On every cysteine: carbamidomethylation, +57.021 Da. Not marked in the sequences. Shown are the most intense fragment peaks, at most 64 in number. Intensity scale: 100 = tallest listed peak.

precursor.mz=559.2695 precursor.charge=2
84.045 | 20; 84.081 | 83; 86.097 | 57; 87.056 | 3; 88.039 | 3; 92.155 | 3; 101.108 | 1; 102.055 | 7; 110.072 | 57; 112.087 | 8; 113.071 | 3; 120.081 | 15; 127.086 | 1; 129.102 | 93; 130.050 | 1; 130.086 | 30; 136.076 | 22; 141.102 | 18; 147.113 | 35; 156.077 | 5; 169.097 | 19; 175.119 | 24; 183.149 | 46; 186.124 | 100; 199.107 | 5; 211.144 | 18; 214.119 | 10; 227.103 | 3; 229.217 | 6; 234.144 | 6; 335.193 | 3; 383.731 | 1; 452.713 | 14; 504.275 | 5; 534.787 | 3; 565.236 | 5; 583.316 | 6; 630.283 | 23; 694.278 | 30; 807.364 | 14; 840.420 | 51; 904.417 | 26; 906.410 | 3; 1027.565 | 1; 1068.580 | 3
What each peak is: 175.119 (y1), 565.236 (y4), 694.278 (y5), 807.364 (y6), 904.417 (y7), 452.713 (y7++), 214.119 (b2), 630.283 (y5-CH4SO), 840.420 (y7-CH4SO), 87.056 (a1), 186.124 (a2), 84.045 (immonium E-H2O), 86.097 (immonium L/I), 102.055 (immonium E), 112.087 (immonium R-NH3)
Rank 1: NVPIEEM(ox)NR, 99%
Monoisotopic mass: 1116.5234 Da
Share of listed intensity explained: 44%
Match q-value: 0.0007
Observed mass: 1116.524 Da

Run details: Material from Arabidopsis thaliana was analysed. Digest: trypsin. Acquisition was done on Q Exactive.